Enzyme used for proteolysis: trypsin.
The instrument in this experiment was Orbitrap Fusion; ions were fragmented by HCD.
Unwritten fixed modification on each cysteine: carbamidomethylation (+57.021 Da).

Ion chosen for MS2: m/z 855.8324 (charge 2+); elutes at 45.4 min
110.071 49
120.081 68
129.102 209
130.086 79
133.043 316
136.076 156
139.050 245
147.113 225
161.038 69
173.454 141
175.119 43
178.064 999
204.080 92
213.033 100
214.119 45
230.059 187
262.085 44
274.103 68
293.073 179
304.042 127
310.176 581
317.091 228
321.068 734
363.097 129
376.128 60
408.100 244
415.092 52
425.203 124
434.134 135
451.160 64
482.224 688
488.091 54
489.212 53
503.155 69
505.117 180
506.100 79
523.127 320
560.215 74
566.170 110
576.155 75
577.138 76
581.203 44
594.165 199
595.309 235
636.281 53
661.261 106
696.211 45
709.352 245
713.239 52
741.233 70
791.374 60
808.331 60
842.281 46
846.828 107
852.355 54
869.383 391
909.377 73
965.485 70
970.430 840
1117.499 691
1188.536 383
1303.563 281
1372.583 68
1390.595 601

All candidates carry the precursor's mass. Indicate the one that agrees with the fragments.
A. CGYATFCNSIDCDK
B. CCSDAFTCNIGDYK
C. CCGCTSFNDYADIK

Option B. Ion types: b and y; matched: 1 for A, 18 for B and 3 for C.

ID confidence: 0.99
Fragment annotation:
970.430 → y8
321.068 → b2
1117.499 → y9
482.224 → y4
1390.595 → y12
310.176 → y2
869.383 → y7
1188.536 → y10
523.127 → b4
133.043 → a1
1303.563 → y11
709.352 → y6
408.100 → b3
595.309 → y5
147.113 → y1
129.102 → y1-H2O
594.165 → b5
505.117 → b4-H2O
293.073 → a2
136.076 → immonium Y
434.134 → int(CSDA)
363.097 → int(CSD)
425.203 → y3
566.170 → a5
846.828 → parent-H2O²⁺
130.086 → y1-NH3
576.155 → b5-H2O
741.233 → b6
1372.583 → y12-H2O
274.103 → int(SDA)
120.081 → immonium F
376.128 → int(TCN)
852.355 → y7-NH3
489.212 → int(TCNI)
713.239 → a6
842.281 → b7
262.085 → int(TC)